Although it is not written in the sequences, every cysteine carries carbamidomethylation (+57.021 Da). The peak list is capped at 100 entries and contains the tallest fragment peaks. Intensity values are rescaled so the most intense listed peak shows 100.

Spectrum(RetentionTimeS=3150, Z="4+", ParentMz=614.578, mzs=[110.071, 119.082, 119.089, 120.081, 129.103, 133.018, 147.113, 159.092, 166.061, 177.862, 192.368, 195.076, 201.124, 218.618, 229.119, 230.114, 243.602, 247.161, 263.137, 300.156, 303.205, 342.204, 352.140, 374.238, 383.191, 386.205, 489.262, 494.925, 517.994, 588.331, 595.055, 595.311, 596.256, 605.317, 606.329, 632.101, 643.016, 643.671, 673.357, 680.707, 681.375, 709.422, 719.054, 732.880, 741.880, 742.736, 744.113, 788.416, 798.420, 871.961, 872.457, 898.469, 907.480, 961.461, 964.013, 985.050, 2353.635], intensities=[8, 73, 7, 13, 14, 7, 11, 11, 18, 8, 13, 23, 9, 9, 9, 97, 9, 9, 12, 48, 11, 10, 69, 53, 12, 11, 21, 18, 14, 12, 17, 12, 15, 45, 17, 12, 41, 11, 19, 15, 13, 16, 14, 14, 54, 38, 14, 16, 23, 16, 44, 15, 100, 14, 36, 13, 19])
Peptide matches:
1. TQADLLAFLHSQVDKAEVN(+0.98)AGVK 99%
Formula: C108H175N29O36; Precursor neutral mass: 2454.283 Da; Residues whose order the peaks leave open: T1-Q2, S11-K15, A16-E17, G21-V22
Fragment assignments: 110.071 imm(H) | 120.081 imm(F) | 129.103 y1-H2O | 147.113 y1 | 201.124 internal-DL-CO | 229.119 internal-DL | 230.114 b2 | 300.156 internal-ADL | 303.205 y3 | 342.204 internal-DLL | 374.238 y4 | 386.205 y8-NH3^2 | 489.262 y5 | 494.925 y14^3 | 588.331 y6 | 605.317 y17^3 | 643.016 y18^3 | 673.357 y13^2 | 680.707 y19^3 | 719.054 y20^3 | 732.880 y14-H2O^2 | 741.880 y14^2 | 742.736 y21^3 | 788.416 y8 | 798.420 y15^2 | 871.961 y16^2 | 898.469 y17-H2O^2 | 907.480 y17^2 | 964.013 y18^2

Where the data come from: Derived from Homo sapiens. The sample was digested using trypsin. Note that fragmentation was by HCD.